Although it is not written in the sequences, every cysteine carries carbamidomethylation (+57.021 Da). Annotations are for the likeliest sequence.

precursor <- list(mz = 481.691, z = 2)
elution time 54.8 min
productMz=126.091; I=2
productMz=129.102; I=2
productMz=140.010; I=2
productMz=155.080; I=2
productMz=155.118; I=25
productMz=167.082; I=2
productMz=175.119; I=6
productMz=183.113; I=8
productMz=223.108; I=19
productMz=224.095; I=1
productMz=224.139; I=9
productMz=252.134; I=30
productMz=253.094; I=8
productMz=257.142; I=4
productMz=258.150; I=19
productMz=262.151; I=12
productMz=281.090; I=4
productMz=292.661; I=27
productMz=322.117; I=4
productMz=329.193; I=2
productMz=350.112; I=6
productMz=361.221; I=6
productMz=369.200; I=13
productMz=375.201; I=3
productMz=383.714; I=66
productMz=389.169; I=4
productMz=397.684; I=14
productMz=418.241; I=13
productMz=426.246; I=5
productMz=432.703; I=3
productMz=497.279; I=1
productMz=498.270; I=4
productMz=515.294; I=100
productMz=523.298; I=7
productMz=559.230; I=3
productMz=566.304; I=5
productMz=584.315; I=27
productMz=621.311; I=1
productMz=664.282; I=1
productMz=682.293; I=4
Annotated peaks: 175.119 y1, 262.151 y2, 361.221 y3, 418.241 y4, 515.294 y5, 258.150 y5++, 682.293 y6, 281.090 b2, 497.279 y5-H2O, 498.270 y5-NH3, 584.315 y6-H3PO4, 664.282 y6-H2O, 292.661 y6-H3PO4++, 183.113 b2-H3PO4, 350.112 b3-H3PO4, 140.010 a1, 253.094 a2, 432.703 precursor-H3PO4++, 155.080 int PG
Call: S(ph)LS(ph)PGVSR [very high]
PTMs: phosphorylation on S1 and phosphorylation on S3
Chemical formula: C33H61N11O18P2
Monoisotopic mass: 961.3671 Da
Share of listed intensity explained: 53%
Protein match: Apoptotic chromatin condensation inducer in the nucleus (ACIN1, Q9UKV3)
Species: Homo sapiens
Residues the ladder does not order: S1-L2

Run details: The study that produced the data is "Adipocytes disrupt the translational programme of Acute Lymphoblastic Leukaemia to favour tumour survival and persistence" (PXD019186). Organism of origin: Homo sapiens. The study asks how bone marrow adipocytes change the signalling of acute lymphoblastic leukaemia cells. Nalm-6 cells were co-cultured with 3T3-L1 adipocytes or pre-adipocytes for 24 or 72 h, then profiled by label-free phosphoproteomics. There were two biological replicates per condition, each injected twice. Recorded for this sample: strain: Nalm-6; material: leukaemia cells isolated from co-culture; health: acute lymphoblastic leukaemia; medium: RPMI 1640 with 10% FBS; extract: phosphopeptides (TiO2 enrichment). Protease: trypsin. Data were collected on Q Exactive.